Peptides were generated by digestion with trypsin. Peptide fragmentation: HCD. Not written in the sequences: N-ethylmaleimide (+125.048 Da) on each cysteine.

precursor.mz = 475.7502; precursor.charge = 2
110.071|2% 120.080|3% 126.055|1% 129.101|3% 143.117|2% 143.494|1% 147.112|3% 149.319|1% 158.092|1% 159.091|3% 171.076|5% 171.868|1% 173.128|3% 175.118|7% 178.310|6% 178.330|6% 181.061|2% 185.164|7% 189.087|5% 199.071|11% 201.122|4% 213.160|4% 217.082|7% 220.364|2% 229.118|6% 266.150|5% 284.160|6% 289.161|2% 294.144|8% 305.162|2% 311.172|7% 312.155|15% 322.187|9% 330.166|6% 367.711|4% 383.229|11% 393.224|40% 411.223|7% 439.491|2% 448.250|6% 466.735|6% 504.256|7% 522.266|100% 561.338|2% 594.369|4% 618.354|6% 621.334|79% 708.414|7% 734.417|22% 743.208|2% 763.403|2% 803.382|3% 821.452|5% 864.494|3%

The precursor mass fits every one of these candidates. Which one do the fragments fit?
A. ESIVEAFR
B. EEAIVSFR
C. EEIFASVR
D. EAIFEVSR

A
Totals of matched b and y ions: 11 for A, 4 for B, 3 for C and 3 for D.

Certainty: very high
Marked peaks: 120.080 [immonium F], 158.092 [y1-NH3], 173.128 [internal SI-CO], 175.118 [y1], 185.164 [internal IV-CO], 189.087 [a2], 199.071 [b2-H2O], 201.122 [internal SI], 213.160 [internal IV], 217.082 [b2], 229.118 [internal VE], 305.162 [y2-NH3], 311.172 [y5++], 312.155 [b3-H2O], 322.187 [y2], 330.166 [b3], 367.711 [y6++], 393.224 [y3], 504.256 [y4-H2O], 522.266 [y4], 621.334 [y5], 734.417 [y6], 821.452 [y7]